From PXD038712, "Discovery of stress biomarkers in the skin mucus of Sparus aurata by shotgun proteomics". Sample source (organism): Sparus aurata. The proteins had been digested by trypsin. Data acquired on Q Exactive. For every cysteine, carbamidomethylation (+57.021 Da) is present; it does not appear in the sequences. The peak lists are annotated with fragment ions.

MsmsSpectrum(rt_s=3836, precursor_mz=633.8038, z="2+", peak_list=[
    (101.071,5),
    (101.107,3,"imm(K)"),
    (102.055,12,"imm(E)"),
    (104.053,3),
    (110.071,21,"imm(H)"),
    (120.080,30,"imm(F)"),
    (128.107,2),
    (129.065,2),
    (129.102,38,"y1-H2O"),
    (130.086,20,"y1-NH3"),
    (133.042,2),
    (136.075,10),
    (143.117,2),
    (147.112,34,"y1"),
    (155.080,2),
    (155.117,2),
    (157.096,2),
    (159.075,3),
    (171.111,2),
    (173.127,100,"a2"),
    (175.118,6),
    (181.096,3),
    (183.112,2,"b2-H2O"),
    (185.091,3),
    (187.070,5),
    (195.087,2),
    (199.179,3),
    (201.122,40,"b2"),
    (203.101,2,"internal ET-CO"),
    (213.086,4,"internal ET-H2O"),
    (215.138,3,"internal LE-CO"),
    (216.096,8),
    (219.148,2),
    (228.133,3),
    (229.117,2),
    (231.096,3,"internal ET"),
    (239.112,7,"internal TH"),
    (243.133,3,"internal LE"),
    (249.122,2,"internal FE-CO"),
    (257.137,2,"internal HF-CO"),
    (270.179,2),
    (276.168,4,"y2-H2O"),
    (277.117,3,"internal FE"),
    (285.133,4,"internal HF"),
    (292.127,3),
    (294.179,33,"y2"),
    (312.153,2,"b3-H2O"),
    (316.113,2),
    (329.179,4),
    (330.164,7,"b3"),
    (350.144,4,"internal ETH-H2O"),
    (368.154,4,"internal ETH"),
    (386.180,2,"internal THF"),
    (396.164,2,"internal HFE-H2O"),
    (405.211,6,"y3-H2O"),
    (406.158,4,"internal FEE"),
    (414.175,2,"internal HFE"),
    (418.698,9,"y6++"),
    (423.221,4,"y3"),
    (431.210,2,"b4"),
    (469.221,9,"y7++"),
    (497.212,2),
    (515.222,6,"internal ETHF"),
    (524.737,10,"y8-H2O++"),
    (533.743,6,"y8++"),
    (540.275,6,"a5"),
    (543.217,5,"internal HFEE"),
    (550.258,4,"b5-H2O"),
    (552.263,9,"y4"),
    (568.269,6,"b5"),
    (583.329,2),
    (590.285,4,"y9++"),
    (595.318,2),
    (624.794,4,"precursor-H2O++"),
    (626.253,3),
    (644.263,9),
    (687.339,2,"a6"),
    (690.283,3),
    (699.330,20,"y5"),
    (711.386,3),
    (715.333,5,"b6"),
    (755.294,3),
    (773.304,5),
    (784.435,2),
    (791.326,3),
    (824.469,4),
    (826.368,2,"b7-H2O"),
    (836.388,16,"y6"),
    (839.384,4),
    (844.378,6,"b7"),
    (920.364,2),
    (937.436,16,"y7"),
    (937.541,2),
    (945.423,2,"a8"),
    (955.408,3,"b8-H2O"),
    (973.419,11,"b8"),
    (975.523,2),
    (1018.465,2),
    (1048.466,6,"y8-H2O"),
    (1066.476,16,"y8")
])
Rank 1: SLETHFEEFK
ID confidence: 0.99
Other possibilities: none found
PTMs: none
Molecular formula: C58H83N13O19
Mass error: +0.2 ppm
Share of listed intensity explained: 81%
Bonds covered: 9 of 9
From protein: Desmoplakin b (LOC115591463, A0A671W225)
Protein's organism: Sparus aurata
Precursor neutral mass: 1265.593 Da
Stretches of unproven order: none